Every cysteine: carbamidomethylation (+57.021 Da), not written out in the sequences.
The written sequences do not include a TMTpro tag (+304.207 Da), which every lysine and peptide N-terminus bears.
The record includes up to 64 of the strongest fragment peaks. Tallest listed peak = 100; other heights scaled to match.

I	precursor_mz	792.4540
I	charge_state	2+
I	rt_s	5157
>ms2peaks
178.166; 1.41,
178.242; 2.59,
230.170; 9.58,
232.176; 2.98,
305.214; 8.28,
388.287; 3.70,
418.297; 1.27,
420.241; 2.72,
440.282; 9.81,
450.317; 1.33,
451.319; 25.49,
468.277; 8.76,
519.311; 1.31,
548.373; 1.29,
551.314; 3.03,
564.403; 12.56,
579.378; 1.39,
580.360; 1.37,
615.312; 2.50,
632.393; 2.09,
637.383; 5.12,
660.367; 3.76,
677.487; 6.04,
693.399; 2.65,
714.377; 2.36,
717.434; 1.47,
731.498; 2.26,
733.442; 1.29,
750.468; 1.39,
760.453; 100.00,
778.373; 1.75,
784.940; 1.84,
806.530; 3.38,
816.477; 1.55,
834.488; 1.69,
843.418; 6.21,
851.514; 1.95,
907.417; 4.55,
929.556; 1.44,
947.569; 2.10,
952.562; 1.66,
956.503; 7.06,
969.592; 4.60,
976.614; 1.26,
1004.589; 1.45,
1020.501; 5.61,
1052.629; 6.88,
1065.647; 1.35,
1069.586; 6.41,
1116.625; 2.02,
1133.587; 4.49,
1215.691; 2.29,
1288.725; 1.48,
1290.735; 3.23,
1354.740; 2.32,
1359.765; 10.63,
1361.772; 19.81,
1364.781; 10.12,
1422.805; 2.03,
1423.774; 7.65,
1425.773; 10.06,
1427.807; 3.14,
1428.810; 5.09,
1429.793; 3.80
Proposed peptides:
- YM(ox)YELLK | leaning, 75%
- YM(ox)YEILK | doubtful, 25%
These differ only by I and L, which have the same mass.
Neutral mass: 1582.893 Da
Peak labels for the first candidate:
451.319  y1+
564.403  y2+
677.487  y3+
806.530  y4+
969.592  y5+
1116.625  y6+
468.277  b1+
615.312  b2+
778.373  b3+
907.417  b4+
1020.501  b5+
1133.587  b6+
952.562  y5-NH3+
1052.629  y6-CH4SO+
551.314  b2-CH4SO+
714.377  b3-CH4SO+
843.418  b4-CH4SO+
956.503  b5-CH4SO+
1069.586  b6-CH4SO+
440.282  a1+
760.453  parent-CH4SO++
305.214  cleaved tag

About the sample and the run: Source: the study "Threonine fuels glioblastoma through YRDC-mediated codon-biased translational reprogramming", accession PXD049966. Sampled organism(s): Homo sapiens. The study asks how threonine and the tRNA t6A-modifying enzyme YRDC support elevated translation in glioblastoma stem cells. Proteomes of patient-derived glioblastoma stem cells grown in control or threonine-altered medium were compared using multiplexed TMTpro labelling. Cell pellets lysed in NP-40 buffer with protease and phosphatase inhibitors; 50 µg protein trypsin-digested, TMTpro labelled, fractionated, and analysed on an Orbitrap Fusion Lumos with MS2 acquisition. Enzyme used for proteolysis: trypsin. Acquisition details: instrument Orbitrap Fusion Lumos, fragmentation HCD.